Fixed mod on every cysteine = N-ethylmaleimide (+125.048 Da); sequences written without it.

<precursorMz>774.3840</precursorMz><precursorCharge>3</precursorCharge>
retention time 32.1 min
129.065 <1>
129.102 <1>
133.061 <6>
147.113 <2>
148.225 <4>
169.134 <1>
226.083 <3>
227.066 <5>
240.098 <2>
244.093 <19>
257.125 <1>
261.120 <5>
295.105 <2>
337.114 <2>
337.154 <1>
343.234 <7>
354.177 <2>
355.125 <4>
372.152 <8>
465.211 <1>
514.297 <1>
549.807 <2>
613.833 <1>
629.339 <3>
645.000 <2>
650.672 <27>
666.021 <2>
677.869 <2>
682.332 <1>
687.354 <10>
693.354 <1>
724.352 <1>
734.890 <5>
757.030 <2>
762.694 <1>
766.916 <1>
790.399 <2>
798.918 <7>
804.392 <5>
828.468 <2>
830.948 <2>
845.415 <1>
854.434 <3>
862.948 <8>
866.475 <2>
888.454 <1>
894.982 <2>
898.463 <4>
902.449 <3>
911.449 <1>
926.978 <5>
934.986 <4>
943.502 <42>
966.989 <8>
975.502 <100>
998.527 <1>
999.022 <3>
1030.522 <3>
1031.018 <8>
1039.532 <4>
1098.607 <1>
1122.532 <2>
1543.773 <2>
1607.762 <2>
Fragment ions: y1 at 147.113; y3 at 343.234; y8 at 828.468; y11 at 1098.607; y11++ at 549.807; y12++ at 613.833; y13++ at 677.869; y14++ at 734.890; y15++ at 798.918; y16++ at 862.948; y17++ at 898.463; y18++ at 926.978; y19++ at 975.502; y19+++ at 650.672; y20++ at 1039.532; y20+++ at 693.354; b2 at 244.093; b3 at 372.152; y1-H2O at 129.102; y15-CH4SO++ at 766.916; y15-NH3++ at 790.399; y16-CH4SO++ at 830.948; y16-NH3++ at 854.434; y18-CH4SO++ at 894.982; y19-CH4SO++ at 943.502; y19-NH3++ at 966.989; y20-NH3++ at 1031.018; b2-H2O at 226.083; b2-NH3 at 227.066; b3-NH3 at 355.125; int(GA) at 129.065; int(QQ) at 257.125; int(QQP) at 354.177
Interpretation: DQQPGAQQNQQGGRPM(ox)AGLPVK (0.99)
Chemical formula: C95H157N33O33S
Monoisotopic mass: 2320.1342 Da
Intensity explained: 79%
Bonds covered: 13 of 21
Observed mass: 2320.130 Da
Residues the ladder does not order: D1-Q2, G12-R14, P15-L19, P20-V21

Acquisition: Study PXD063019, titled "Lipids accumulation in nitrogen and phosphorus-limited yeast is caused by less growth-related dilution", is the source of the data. Organisms in this study: Yarrowia lipolytica and Rhodotorula toruloides. Experimental condition: strain: IFO0880; material: cells; method: label-free data-dependent acquisition, Orbitrap Fusion Lumos. Proteins were digested with trypsin. The experiment used HCD for fragmentation.